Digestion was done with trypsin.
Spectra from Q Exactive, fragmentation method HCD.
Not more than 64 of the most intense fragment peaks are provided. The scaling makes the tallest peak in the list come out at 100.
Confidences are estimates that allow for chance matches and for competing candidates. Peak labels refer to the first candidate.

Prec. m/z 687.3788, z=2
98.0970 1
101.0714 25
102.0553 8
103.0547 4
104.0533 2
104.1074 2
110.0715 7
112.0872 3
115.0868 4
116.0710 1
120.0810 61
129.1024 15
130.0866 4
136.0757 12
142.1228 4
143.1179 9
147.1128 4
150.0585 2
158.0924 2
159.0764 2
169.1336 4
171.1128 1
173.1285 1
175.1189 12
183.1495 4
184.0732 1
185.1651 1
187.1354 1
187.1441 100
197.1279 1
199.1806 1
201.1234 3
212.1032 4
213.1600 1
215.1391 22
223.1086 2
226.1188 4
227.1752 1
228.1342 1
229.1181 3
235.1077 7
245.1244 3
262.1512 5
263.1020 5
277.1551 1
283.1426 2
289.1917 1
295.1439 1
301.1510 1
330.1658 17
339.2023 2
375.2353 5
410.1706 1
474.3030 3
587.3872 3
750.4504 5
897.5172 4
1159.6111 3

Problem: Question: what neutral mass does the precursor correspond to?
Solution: Multiplying (m/z − 1.00728) by 2 gives a neutral mass of 1372.743 Da.

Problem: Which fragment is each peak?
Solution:
- y1, 175.12
- y2, 262.15
- y3, 375.24
- y4, 474.30
- y5, 587.39
- y6, 750.45
- y7, 897.52
- y9, 1159.61
- b2, 215.14
- b3, 330.17
- y1-NH3, 158.09
- y2-NH3, 245.12
- b2-H2O, 197.13
- a2, 187.14
- int IS-CO, 173.13
- int LV-CO, 185.17
- int IS, 201.12
- int LV, 213.16
- int LD, 229.12
- int DF-CO, 235.11
- int DF, 263.10
- int YL, 277.16
- int FF, 295.14
- int DFF, 410.17
- R-NH3 immonium, 112.09
- F immonium, 120.08
- Y immonium, 136.08

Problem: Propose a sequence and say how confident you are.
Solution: TLDFFYLVISR
Match probability: 99%

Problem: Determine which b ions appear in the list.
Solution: b2 and b3.